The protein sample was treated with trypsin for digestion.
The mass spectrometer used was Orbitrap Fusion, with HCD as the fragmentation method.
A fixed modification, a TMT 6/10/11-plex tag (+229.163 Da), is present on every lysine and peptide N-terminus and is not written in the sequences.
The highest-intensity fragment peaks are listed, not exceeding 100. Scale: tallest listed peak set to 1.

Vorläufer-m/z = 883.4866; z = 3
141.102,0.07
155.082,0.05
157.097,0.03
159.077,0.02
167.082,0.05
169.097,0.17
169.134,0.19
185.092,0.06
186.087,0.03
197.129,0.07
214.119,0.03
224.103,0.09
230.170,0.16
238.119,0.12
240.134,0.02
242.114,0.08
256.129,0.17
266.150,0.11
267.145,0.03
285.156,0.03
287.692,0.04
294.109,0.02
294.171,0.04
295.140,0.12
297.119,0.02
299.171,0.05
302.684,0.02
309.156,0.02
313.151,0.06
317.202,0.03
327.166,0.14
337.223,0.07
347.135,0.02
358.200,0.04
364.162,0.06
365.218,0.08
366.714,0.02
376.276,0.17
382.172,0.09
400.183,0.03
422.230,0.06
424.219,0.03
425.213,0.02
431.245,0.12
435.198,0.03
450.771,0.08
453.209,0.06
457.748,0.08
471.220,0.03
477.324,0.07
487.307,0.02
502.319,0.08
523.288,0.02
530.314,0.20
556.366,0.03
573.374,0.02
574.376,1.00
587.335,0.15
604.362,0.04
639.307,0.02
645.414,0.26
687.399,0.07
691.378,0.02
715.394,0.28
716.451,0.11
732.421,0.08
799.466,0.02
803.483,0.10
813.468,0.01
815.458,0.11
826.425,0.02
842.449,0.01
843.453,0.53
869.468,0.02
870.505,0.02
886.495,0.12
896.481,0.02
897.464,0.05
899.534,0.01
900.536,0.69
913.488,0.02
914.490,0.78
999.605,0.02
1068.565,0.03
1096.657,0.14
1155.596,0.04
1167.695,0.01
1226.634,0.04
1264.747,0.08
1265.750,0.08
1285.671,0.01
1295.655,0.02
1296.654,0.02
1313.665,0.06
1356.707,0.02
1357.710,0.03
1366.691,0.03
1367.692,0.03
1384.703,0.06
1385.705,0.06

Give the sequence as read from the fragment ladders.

The neutral mass calculated from the precursor m/z 883.4866 and charge 3+ is 2647.438 Da.

y fragments, read from the C-terminus, starting with one water and one proton (19.018):
y1 376.276: +357.258 = K(+229.16)
y2 477.324: +101.048 = T
y3 574.376: +97.052 = P
y4 645.414: +71.038 = A
y5 716.451: +71.037 = A
y6 803.483: +87.032 = S
y7 900.536: +97.053 = P
y8 999.605: +99.069 = V
y9 1096.657: +97.052 = P
y10 1167.695: +71.038 = A
y11 1264.747: +97.052 = P
Step from the last y ion to MH+: 1383.70 = unidentified residues

Starting from a proton (1.007), the b series reads from the N-terminus:
b1 317.202: +316.195 = S with the terminal +229.16
b2 431.245: +114.043 = N
b3 530.314: +99.069 = V
b4 587.335: +57.021 = G
b5 715.394: +128.059 = Q
b6 843.453: +128.059 = Q
b7 914.490: +71.037 = A
b9 1068.565: +154.075 = a gap (could be G + P, in either order)
b10 1155.596: +87.031 = S
b11 1226.634: +71.038 = A
b12 1313.665: +87.031 = S
b13 1384.703: +71.038 = A

Sequence with mass gaps: SNVGQQA<gap 154.075>SASAPAPVPSAAPTK.

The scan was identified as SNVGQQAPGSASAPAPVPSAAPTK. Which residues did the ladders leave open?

Gap 154.075 -> PG (154.074)
Total: 2647.434 Da calculated, 2647.438 Da from the precursor.

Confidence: almost certain, 99%
Explained peaks: y1 +K at 376.276, y2 +T at 477.324, y3 +P at 574.376, y3++ at 287.692, y4 +A at 645.414, y5 +A at 716.451, y6 +S at 803.483, y7 +P at 900.536, y7++ at 450.771, y8 +V at 999.605, y9 +P at 1096.657, y10 +A at 1167.695, y11 +P at 1264.747, b1 +S at 317.202, b2 +N at 431.245, b3 +V at 530.314, b4 +G at 587.335, b5 +Q at 715.394, b6 +Q at 843.453, b7 +A at 914.490, b9 +PG at 1068.565, b10 +S at 1155.596, b11 +A at 1226.634, b12 +S at 1313.665, b13 +A at 1384.703, y3-H2O at 556.366, b6-NH3 at 826.425, b7-H2O at 896.481, b7-NH3 at 897.464, b12-H2O at 1295.655, b13-H2O at 1366.691, a3 at 502.319, a5 at 687.399, a6 at 815.458, a7 at 886.495, a12 at 1285.671, a13 at 1356.707, internal AP-CO at 141.102, internal PG at 155.082, internal VG at 157.097, internal SA at 159.077, internal PS-H2O at 167.082, internal AP at 169.097, internal PV-CO at 169.134, internal PS at 185.092, internal GQ at 186.087, internal PV at 197.129, internal NV at 214.119, internal PGS-H2O at 224.103, internal SAP-H2O at 238.119, internal APA at 240.134, internal PGS at 242.114, internal SAP at 256.129, internal PAP at 266.150, internal VGQ at 285.156, internal APGS at 313.151, internal ASAP at 327.166, internal PAPV at 365.218, internal PGSAS at 400.183, internal PSAAP at 424.219, internal QQAP at 425.213, internal PGSASA at 471.220, internal PVPSAA at 523.288, whole tag at 230.170, y11 iso1 at 1265.750, b12-H2O iso1 at 1296.654, a13 iso1 at 1357.710, b13-H2O iso1 at 1367.692, b13 iso1 at 1385.705